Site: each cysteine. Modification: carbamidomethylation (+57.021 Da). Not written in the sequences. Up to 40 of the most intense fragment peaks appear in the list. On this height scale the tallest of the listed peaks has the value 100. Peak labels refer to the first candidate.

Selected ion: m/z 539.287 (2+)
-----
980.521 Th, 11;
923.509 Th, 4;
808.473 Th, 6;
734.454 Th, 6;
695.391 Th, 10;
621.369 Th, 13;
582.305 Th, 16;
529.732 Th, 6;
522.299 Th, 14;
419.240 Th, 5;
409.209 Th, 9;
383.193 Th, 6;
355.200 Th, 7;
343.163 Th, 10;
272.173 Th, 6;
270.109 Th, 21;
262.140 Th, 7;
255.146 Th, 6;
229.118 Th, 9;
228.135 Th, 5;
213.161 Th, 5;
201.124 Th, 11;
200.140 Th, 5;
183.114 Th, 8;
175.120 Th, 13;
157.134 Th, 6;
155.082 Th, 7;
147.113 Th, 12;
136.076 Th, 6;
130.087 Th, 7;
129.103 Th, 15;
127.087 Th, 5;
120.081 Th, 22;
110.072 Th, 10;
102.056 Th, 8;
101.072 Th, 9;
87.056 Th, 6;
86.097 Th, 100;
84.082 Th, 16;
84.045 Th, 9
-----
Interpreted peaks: 175.120 y1 | 272.173 y2 | 419.240 y3 | 582.305 y4 | 695.391 y5 | 808.473 y6 | 923.509 y7 | 980.521 y8 | 155.082 b2 | 270.109 b3 | 383.193 b4 | 255.146 y2-NH3 | 127.087 a2 | 355.200 a4 | 201.124 int. DL-CO | 229.118 int. DL | 86.097 L/I immonium | 120.081 F immonium | 136.076 Y immonium
Proposed sequence: PGDLLYFPR
Match confidence: very likely, 90%
Elemental formula: C52H76N12O13 | Matched intensity: 59% | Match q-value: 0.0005 | Order not fixed by the main ion series: none

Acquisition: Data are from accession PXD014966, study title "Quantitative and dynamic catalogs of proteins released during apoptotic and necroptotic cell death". The analysed material came from Homo sapiens. Sample details: time: 1 h; method: label-free. The enzyme used for digestion was trypsin. The spectra were recorded with HCD fragmentation.